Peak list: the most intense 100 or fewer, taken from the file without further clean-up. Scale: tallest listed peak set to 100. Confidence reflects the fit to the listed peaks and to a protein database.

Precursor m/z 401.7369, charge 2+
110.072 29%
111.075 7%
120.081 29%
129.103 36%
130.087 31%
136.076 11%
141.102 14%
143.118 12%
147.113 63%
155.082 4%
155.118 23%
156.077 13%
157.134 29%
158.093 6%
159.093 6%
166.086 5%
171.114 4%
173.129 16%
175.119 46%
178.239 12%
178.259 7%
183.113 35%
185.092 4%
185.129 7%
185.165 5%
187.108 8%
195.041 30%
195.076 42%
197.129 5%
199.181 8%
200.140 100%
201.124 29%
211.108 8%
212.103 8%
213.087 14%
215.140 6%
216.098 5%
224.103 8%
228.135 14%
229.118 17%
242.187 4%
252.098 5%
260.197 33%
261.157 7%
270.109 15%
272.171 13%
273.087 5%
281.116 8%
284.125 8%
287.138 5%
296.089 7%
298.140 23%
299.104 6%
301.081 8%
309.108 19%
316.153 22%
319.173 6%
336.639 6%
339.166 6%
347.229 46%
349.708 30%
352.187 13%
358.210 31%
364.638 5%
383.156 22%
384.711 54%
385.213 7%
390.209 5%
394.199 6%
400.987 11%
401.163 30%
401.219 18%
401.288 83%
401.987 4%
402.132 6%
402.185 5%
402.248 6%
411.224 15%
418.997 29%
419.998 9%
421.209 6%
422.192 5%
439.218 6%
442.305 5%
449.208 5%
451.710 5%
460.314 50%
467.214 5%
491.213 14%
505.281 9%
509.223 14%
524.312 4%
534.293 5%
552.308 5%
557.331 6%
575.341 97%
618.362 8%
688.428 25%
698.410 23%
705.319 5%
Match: NLDLSIK (very strong, 99%)
Modifications: none; Molecular formula: C35H63N9O12; Calculated monoisotopic mass: 801.4596 Da; Error: -0.5 ppm; Observed mass: 801.459 Da; Specificity: one end was not made by the enzyme; Residues whose order the peaks leave open: none
Fragment ions: y1-H2O = 129.103 | y1-NH3 = 130.087 | y1 = 147.113 | a2 = 200.140 | b2-NH3 = 211.108 | b2 = 228.135 | y2-H2O = 242.187 | y2 = 260.197 | int DLS-H2O = 298.140 | int DLS = 316.153 | y3 = 347.229 | b4-NH3 = 439.218 | y4-H2O = 442.305 | y4 = 460.314 | y5-H2O = 557.331 | y5 = 575.341 | y6 = 688.428

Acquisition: This one is from Moorella thermoacetica ATCC 39073. Sample details: strain: ATCC 39073. enzyme=trypsin. Run on Orbitrap Fusion Lumos, fragmented with HCD.